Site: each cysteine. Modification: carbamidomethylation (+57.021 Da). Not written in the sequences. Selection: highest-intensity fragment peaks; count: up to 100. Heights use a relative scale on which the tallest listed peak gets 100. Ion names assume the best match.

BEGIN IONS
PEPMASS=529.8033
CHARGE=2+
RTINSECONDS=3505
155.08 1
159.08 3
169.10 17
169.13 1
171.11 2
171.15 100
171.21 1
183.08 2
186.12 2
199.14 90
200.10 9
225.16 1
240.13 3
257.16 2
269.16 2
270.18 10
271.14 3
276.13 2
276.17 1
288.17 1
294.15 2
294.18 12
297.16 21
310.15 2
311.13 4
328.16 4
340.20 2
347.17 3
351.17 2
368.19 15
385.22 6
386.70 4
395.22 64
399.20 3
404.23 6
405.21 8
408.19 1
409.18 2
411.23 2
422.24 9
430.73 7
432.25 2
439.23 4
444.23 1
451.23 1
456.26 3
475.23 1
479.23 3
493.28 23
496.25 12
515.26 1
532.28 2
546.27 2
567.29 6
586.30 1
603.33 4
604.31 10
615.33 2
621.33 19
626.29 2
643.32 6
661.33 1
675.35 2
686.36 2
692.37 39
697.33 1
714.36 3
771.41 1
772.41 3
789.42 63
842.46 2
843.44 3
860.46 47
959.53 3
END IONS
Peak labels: 169.10 -> int AP | 171.11 -> int VA | 171.15 -> a_2 | 199.14 -> b_2 | 200.10 -> int AQ | 240.13 -> int APA | 270.18 -> b_3 | 271.14 -> int AQA | 276.13 -> int QF | 276.17 -> y_2-H2O | 294.18 -> y_2 | 297.16 -> int PAQ | 328.16 -> int QAQ | 347.17 -> int AQF | 368.19 -> int APAQ | 386.70 -> y_7-NH3(2+) | 395.22 -> y_7(2+) | 399.20 -> int AQAQ | 404.23 -> y_3-H2O | 405.21 -> y_3-NH3 | 422.24 -> y_3 | 430.73 -> y_8(2+) | 475.23 -> int QAQF | 493.28 -> y_4 | 496.25 -> int PAQAQ | 604.31 -> y_5-NH3 | 621.33 -> y_5 | 643.32 -> int PAQAQF | 675.35 -> y_6-NH3 | 692.37 -> y_6 | 789.42 -> y_7 | 843.44 -> y_8-NH3 | 860.46 -> y_8 | 959.53 -> y_9
Best hit: VVAPAQAQFK (prob. 0.99)
Backbone bonds with an ion: 8 of 9 | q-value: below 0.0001 | Protein match: Glutamate synthase small chain (gltD, G3XD09) | Residues: 427-436 | Organism: Pseudomonas aeruginosa

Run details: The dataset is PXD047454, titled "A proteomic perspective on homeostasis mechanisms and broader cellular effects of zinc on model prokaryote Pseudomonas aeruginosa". Sample species: Pseudomonas aeruginosa PAO1. Sample conditions: material: cells; medium: M9 minimal medium; time: 16 h (mid-log phase). Protease: trypsin. MS used: Q Exactive.